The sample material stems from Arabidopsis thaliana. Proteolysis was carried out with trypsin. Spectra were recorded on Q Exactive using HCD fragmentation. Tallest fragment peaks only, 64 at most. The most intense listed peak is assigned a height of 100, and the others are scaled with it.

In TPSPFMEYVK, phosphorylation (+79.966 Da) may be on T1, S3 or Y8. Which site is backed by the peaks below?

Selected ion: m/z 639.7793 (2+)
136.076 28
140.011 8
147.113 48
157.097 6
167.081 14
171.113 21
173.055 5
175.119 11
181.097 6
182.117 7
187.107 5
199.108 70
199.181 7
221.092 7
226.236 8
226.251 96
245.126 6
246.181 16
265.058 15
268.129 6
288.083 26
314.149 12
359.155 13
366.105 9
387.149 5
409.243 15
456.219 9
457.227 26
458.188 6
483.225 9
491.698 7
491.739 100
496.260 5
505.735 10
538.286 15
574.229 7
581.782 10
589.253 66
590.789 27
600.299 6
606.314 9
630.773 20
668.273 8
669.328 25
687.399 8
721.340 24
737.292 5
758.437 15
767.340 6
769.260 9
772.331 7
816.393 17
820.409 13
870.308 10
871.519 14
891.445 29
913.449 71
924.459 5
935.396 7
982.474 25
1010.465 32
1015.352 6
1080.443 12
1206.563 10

The fragment evidence, b2 at 199.108, y9 2+ at 589.253 and y8 at 1080.443, agrees with S3 but not with T1. The ions y7 2+ at 457.227, y5 at 669.328 and y7 at 913.449 fit S3 and not Y8. The site turns out to be S3: TPS[Phospho]PFMEYVK.

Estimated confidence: 99%
Fragment matches:
* 491.739 = y8-H3PO4 2+
* 913.449 = y7
* 199.108 = b2
* 589.253 = y9 2+
* 147.113 = y1
* 136.076 = imm. Y
* 590.789 = p-H3PO4 2+
* 457.227 = y7 2+
* 669.328 = y5
* 982.474 = y8-H3PO4
* 171.113 = a2
* 630.773 = p-H2O 2+
* 816.393 = y6
* 246.181 = y2
* 265.058 = int. PS[Phospho]
* 409.243 = y3
* 538.286 = y4
* 1080.443 = y8
* 870.308 = b7
* 366.105 = b3
* 769.260 = int. PS[Phospho]PFME
* 668.273 = int. PFMEY
* 935.396 = b8-H3PO4
* 772.331 = b7-H3PO4
* 181.097 = b2-H2O
* 1015.352 = b8-H2O
* 268.129 = b3-H3PO4
* 767.340 = int. PFMEYV
* 245.126 = int. PF